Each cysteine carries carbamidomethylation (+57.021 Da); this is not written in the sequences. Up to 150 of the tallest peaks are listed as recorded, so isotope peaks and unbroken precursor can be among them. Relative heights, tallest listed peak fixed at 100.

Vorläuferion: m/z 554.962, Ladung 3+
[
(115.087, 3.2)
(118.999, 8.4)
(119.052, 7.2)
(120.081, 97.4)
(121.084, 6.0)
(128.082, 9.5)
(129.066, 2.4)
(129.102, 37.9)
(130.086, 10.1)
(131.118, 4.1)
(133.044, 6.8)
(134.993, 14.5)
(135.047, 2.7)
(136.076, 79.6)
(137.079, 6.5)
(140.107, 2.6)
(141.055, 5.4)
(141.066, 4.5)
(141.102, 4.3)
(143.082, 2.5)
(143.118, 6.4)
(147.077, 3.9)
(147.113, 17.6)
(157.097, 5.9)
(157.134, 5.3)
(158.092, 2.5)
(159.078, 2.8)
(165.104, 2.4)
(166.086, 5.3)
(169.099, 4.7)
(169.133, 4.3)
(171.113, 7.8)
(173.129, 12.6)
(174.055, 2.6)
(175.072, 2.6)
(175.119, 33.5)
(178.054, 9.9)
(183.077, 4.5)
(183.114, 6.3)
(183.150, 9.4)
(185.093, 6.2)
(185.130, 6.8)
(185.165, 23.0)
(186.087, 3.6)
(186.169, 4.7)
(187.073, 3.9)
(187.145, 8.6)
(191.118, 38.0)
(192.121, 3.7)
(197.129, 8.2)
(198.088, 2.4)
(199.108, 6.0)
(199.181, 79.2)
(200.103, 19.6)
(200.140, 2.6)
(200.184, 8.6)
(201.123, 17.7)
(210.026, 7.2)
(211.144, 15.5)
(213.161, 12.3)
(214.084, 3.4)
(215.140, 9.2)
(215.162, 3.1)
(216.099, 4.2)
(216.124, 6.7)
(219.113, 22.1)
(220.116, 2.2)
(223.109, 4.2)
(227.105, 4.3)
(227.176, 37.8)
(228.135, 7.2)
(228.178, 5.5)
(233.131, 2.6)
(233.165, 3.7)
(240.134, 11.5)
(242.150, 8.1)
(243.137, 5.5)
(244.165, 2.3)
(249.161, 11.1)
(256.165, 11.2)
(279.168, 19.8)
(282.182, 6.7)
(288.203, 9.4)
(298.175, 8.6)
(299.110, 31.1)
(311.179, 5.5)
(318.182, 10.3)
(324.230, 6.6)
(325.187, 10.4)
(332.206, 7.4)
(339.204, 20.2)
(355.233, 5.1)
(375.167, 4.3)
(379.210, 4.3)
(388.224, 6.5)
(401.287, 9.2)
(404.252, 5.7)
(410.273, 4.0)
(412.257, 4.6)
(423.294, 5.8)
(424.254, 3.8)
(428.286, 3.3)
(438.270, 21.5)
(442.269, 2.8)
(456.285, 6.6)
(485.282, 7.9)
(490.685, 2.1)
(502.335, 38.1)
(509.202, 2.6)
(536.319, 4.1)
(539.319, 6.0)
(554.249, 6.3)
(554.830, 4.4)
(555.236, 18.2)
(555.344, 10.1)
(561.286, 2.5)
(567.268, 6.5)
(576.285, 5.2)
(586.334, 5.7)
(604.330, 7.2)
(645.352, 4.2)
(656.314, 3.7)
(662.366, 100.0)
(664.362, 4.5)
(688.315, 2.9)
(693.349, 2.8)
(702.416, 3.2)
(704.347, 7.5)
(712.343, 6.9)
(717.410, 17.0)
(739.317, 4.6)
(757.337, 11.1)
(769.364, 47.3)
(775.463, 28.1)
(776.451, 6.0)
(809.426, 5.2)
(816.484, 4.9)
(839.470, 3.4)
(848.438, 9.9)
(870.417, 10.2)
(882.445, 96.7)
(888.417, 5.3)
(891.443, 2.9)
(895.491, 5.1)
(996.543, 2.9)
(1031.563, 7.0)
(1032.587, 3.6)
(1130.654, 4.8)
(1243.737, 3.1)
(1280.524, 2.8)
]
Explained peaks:
| m/z | ion |
|---|---|
| 133.044 | immonium C(cam) |
| 158.092 | y1-NH3 |
| 175.119 | y1 |
| 185.093 | b3-H2O(2+) |
| 240.134 | b2-H2O |
| 288.203 | y2 |
| 388.224 | y6(2+) |
| 401.287 | y3 |
| 502.335 | y4 |
| 662.366 | y5 |
| 688.315 | b6 |
| 757.337 | b7-H2O |
| 870.417 | b8-H2O |
Best candidate: EKEETASLLCTLIR
How sure: probable, 90%
Modifications: only the fixed ones
Calculated monoisotopic mass: 1661.8658 Da
Matched intensity: 15%
Bond coverage: 7 of 13
Residues the ladder does not order: E1-A6, S7-L8

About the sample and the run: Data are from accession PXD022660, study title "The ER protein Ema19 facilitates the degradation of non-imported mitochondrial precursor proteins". Organisms in this study: Chlamydomonas reinhardtii and Saccharomyces cerevisiae. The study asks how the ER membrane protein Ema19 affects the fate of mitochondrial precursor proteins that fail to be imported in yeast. The sample: material: cell lysate; medium: full medium with 2% glucose; extract: GFP-Trap co-immunoprecipitation, on-bead tryptic digest. Protein cleavage by trypsin. Instrument = Q Exactive HF. Processing: isotope clusters collapsed and converted to charge 1; other peaks left as measured.